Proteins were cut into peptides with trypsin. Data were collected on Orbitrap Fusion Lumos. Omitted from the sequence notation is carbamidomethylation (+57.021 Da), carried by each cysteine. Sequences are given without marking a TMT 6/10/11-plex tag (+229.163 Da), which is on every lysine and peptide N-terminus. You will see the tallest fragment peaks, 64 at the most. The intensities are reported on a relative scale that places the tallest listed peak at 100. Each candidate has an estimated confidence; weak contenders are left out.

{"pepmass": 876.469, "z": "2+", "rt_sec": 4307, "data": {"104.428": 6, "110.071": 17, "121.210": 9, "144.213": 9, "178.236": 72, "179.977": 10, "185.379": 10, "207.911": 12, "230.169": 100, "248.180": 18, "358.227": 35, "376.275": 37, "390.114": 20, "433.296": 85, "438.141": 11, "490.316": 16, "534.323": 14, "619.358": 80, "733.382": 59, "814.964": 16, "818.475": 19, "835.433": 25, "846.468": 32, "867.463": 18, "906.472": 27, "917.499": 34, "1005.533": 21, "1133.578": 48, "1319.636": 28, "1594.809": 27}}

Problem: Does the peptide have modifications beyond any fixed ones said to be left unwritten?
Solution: Yes (deamidation on N9).

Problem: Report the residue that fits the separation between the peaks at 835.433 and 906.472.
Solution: Observed 71.039, residue mass 71.037, matched to alanine (A).

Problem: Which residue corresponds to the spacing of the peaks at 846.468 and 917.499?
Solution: The step is 71.031; alanine (A) has residue mass 71.037 and matches it.

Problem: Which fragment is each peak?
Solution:
- y1, 376.275
- y2, 433.296
- y4, 619.358
- y6, 835.433
- y7, 906.472
- b1, 358.227
- b5, 733.382
- b6, 846.468
- b7, 917.499
- b9, 1133.578
- b11, 1319.636
- a3, 534.323
- a6, 818.475
- parent-H2O^2, 867.463
- cleaved tag, 230.169

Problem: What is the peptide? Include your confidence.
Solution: QGFGNIATN(deam)ADGK (0.99)

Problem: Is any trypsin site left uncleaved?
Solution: No site was missed.

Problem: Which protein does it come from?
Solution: Fibrinogen beta chain (FGB, A0ABI7Z0Z5), residues 341 to 353.

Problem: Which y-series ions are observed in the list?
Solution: y1, y2, y4, y6 and y7.

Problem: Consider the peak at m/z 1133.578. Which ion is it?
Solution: Ion: b9. m/z: 1133.578. Corresponds to the first 9 residues (QGFGNIATN), charge 1+.